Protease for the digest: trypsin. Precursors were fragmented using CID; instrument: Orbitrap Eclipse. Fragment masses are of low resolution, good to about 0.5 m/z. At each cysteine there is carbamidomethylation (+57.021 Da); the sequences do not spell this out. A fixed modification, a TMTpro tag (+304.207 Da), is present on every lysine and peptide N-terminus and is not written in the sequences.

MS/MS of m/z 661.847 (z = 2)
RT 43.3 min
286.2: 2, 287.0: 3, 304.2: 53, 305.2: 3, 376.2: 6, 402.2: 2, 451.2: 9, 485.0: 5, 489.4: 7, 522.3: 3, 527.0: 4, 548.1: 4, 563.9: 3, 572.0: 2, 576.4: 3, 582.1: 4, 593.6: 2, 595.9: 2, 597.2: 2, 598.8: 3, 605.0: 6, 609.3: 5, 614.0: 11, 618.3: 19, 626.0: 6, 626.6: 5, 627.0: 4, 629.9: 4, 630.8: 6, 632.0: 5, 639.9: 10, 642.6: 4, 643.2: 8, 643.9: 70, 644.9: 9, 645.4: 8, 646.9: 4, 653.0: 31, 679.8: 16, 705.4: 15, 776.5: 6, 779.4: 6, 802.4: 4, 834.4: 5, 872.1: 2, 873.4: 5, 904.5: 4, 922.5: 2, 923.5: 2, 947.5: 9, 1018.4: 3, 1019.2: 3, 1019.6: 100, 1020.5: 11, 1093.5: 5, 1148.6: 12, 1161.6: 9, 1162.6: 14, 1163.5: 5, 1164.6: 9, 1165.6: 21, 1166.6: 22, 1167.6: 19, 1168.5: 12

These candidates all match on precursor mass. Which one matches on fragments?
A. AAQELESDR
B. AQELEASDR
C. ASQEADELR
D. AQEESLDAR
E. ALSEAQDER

E, peptide ALSEAQDER. Matched ions (b and y): 3 for A, 3 for B, 3 for C, 3 for D and 12 for E.

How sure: confident, 99%
Annotation:
* 286.2 = y2-H2O
* 304.2 = y2
* 376.2 = b1
* 402.2 = y3-NH3
* 489.4 = b2
* 576.4 = b3
* 618.3 = y5
* 653.0 = precursor-H2O^2+
* 705.4 = b4
* 776.5 = b5
* 834.4 = y7
* 904.5 = b6
* 947.5 = y8
* 1019.6 = b7
* 1020.5 = b7 isotope
* 1148.6 = b8